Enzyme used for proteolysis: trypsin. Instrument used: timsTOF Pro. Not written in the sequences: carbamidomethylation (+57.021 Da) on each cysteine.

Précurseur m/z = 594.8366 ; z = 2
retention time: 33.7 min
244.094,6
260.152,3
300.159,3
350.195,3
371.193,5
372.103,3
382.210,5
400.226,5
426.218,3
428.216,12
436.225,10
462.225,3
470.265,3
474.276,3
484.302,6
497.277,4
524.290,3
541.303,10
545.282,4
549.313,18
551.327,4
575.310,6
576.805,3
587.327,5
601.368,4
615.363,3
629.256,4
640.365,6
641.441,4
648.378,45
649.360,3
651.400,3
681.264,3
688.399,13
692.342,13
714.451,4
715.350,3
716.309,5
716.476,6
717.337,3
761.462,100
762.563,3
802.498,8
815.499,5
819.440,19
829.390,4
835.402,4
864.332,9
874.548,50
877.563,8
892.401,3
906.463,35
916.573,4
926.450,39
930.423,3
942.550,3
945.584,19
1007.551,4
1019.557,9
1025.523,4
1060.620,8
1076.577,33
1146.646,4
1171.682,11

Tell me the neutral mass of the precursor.
1187.659 Da = 2 × (m/z − 1.00728).

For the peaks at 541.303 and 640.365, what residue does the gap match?
The residue mass of valine (V) is 99.068, which matches the gap of 99.062.

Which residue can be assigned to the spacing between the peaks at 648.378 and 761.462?
Measured gap 113.084 versus residue mass 113.084: a match to leucine or isoleucine (L/I).

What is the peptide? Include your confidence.
* AGDALLVLSAMK 0.99

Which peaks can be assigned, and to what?
244.094,b3+
300.159,DAL internal
428.216,b5+
436.225,y4+
541.303,b6+
549.313,y5+
640.365,b7+
648.378,y6+
761.462,y7+
874.548,y8+
945.584,y9+
1060.620,y10+
Likely also present: IGLSMILDAEK, charge 2, m/z 595.33; its peaks: y4+ 462.225, y5+ 575.310, y8+ 906.463, y10+ 1076.577